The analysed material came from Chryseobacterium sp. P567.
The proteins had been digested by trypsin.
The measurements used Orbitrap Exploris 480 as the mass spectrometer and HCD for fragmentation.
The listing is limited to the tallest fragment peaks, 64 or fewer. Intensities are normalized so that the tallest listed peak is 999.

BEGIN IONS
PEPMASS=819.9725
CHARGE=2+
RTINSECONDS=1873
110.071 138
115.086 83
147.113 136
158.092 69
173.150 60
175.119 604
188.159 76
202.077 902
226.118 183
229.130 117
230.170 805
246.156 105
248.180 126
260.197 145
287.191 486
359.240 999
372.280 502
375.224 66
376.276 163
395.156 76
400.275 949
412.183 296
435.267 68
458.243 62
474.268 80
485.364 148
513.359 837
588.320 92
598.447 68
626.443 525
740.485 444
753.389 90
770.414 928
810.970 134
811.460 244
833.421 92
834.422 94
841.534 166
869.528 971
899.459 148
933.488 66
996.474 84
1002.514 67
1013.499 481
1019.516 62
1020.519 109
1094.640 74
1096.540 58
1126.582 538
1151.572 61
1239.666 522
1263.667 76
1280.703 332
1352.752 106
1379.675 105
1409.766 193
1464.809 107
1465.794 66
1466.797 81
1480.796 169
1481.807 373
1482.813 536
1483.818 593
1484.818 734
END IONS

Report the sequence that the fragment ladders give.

Precursor neutral mass is 1637.930 Da (m/z 819.9725, charge state 2+).

In the y series, reading runs from the C-terminus and begins at water plus a proton (19.018):
y1 175.119: +156.101 = R
y2 246.156: +71.037 = A
y3 359.240: +113.084 = L/I
y4 474.268: +115.028 = D
y ion 770.414: +296.146 = a gap (residues unknown)
y ion 899.459: +129.045 = E
y ion 1013.499: +114.040 = N
y ion 1126.582: +113.083 = L/I
y ion 1239.666: +113.084 = L/I
y ion 1352.752: +113.086 = L/I
MH+ exceeds the last y ion by 286.19, corresponding to G with the terminal +229.16

In the b series, reading runs from the N-terminus and begins at a proton (1.007):
b1 287.191: +286.184 = G with the terminal +229.16
b2 400.275: +113.084 = L/I
b3 513.359: +113.084 = L/I
b4 626.443: +113.084 = L/I
b5 740.485: +114.042 = N
b6 869.528: +129.043 = E
b8 1094.640: +225.112 = maybe P + Q; order not shown
b ion 1280.703: +186.063 = maybe W, or A + D, or E + G; order not shown
From: last b ion; to: whole peptide (MH+ - H2O); difference: 340.22 = a gap (residues unknown)

From b 1094.640, y 474.268 and the neutral mass: 71.04 = A

Together the steps give (+229.16)-GLLLNE[225.112]ADLAR, with each open stretch written as its mass. Each L may be isoleucine.

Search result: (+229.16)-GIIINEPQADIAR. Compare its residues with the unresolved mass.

PQ weighs 225.111, for the gap of 225.112.
Total: 1637.930 Da calculated, 1637.930 Da from the precursor.

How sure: 99%
Peak labels: y3 = 359.240 | b6 = 869.528 | b2 = 400.275 | y7 = 770.414 | b3 = 513.359 | tag ion = 230.170 | y1 = 175.119 | y10 = 1126.582 | b4 = 626.443 | y11 = 1239.666 | a2 = 372.280 | b1 = 287.191 | y9 = 1013.499 | b5 = 740.485 | b10 = 1280.703 | int(PQAD) = 412.183 | precursor-NH3^2+ = 811.460 | int(PQ) = 226.118 | a6 = 841.534 | a3 = 485.364 | y8 = 899.459 | precursor-H2O^2+ = 810.970 | y2-NH3 = 229.130 | y12 = 1352.752 | y2 = 246.156 | y7-NH3 = 753.389 | y9-NH3 = 996.474 | y4 = 474.268 | b10-NH3 = 1263.667 | b8 = 1094.640 | y1-NH3 = 158.092 | a4 = 598.447